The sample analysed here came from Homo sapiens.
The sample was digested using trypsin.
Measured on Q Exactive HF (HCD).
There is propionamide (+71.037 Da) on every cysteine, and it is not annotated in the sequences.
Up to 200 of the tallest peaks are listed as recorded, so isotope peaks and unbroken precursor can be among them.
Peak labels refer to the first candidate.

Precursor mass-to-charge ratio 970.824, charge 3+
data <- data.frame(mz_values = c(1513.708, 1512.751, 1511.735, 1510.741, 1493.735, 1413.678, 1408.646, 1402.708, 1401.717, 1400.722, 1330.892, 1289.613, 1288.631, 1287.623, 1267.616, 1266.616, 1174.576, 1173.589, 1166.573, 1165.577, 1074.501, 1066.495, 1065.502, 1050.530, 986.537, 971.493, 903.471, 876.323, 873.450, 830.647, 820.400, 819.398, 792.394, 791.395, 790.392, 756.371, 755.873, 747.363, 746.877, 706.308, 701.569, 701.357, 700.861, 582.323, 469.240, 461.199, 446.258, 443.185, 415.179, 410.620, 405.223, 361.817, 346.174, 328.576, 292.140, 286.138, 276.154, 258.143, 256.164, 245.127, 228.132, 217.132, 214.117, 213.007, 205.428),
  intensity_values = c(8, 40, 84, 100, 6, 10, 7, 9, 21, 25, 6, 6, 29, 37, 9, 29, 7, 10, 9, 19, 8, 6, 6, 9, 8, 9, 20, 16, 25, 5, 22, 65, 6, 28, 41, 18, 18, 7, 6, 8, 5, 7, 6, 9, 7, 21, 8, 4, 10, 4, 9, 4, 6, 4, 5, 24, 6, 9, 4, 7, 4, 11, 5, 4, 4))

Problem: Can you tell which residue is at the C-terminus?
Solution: It is lysine (K).

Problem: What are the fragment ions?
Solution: 214.117: internal-VN, 217.132: internal-PF-CO, 228.132: internal-NI, 245.127: internal-PF, 258.143: a3, 276.154: y2, 286.138: b3, 292.140: internal-PGH, 346.174: internal-PFT, 405.223: internal-PGHI, 415.179: b4, 446.258: y4, 461.199: internal-PFTD, 469.240: internal-PGTVN, 582.323: internal-PGTVNI, 700.861: b14++, 701.357: b14++ iso1, 706.308: b7, 746.877: y13-H2O++, 747.363: y13-NH3++, 755.873: y13++, 756.371: y13++ iso1, 790.392: y7, 791.395: y7 iso1, 792.394: y7 iso2, 819.398: b8, 820.400: b8 iso1, 873.450: b17++, 903.471: y8, 1050.530: y9, 1074.501: b11, 1165.577: y10, 1166.573: y10 iso1, 1173.589: b12, 1266.616: y11, 1267.616: y11 iso1, 1287.623: b13, 1288.631: b13 iso1, 1400.722: b14, 1401.717: b14 iso1, 1413.678: y12, 1493.735: y13-NH3, 1510.741: y13, 1511.735: y13 iso1, 1512.751: y13 iso2

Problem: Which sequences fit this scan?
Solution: DGIEPGHIPGTVNIPFTDFLSQEGLEK [0.99]

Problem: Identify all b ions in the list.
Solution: b3, b4, b7, b8, b11, b12, b13, b14 and b17.

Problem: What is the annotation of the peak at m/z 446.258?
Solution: m/z 446.258 = y4; the last 4 residues (GLEK), charge 1+.

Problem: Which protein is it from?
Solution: 3-mercaptopyruvate sulfurtransferase (MPST, P25325), residues 198 to 224.

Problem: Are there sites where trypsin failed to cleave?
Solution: It has none.